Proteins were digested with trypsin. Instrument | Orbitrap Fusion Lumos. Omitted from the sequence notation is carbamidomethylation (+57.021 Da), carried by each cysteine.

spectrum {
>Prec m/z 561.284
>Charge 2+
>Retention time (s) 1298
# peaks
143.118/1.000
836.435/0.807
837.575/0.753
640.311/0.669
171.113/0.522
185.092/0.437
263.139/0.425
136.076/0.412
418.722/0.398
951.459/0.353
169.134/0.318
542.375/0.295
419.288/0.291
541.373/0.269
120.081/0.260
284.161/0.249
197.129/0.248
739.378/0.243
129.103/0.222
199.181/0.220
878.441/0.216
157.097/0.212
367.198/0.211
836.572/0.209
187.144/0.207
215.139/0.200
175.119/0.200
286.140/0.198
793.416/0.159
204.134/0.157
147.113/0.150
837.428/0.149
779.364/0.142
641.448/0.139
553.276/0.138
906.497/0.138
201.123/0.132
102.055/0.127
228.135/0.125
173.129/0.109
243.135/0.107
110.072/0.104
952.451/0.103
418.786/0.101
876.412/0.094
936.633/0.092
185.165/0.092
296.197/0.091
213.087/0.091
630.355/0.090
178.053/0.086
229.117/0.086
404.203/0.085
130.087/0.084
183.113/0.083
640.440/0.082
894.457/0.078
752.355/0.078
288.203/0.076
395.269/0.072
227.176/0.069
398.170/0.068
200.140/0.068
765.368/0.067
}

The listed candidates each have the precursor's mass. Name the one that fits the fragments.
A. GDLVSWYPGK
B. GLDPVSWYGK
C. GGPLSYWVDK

Answer B: GLDPVSWYGK.

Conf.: firm, 99%
Labelled peaks:
y(1) 147.113
y(2) 204.134
y(3) 367.198
y(4) 553.276
y(5) 640.311
y(6) 739.378
y(7) 836.435
y(7)++ 418.722
y(8) 951.459
b(2) 171.113
b(3) 286.140
y(1)-H2O 129.103
y(1)-NH3 130.087
a(2) 143.118
internal PVS 284.161
imm(Y) 136.076